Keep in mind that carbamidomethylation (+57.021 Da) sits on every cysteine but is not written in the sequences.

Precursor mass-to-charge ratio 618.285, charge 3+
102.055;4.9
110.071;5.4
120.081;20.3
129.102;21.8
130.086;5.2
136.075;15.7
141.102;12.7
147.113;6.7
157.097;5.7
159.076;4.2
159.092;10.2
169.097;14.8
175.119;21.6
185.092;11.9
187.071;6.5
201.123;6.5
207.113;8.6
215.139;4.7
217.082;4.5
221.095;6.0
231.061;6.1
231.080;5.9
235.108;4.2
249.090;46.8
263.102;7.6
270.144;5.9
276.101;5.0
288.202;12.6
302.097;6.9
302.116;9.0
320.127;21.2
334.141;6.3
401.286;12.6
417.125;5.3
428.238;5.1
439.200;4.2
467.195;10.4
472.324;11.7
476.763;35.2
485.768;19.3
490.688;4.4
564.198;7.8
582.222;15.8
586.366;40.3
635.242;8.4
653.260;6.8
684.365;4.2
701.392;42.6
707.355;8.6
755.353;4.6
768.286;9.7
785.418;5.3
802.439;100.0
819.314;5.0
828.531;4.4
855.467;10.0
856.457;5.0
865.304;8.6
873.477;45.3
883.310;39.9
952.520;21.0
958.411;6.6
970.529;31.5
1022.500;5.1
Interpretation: M[+15.9949]TAFDADDPATDNALLR
Conf.: very high
PTMs: oxidation on M1
Chemical formula: C77H121N21O30S
Matched intensity: 84%
Backbone bonds with an ion: 15 of 16
Protein match: Cadherin-13 (CDH13, P55290)
Organism: Homo sapiens
Annotated peaks:
ion	m/z
y7	802.439
b2	249.090
y8	873.477
y6	701.392
y5	586.366
b8	883.310
y9-18^2	476.763
y9	970.529
y1	175.119
b3	320.127
y9-18	952.520
imm. F	120.081
y9^2	485.768
b5	582.222
int(PA)	169.097
int(PA-28)	141.102
y3	401.286
y2	288.202
b2-64	185.092
y4	472.324
b4	467.195
y8-18	855.467
b7	768.286
b3-18	302.116
b8-18	865.304
b6-18	635.242
int(FD)	263.102
int(DAD)	302.097
b6	653.260
int(DA)	187.071
int(AFD)	334.141
int(DD)	231.061
a2	221.095
b2-18	231.080
int(PAT)	270.144
y7-17	785.418
int(DADD)	417.125
y8-18^2	428.238
b8-64	819.314
y8-17	856.457
int(TD)	217.082
int(FD-28)	235.108
a4	439.200
int(DA-28)	159.076
y6-17	684.365

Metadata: The sample derives from Homo sapiens. enzyme=trypsin. Acquisition details: instrument Q Exactive, fragmentation HCD.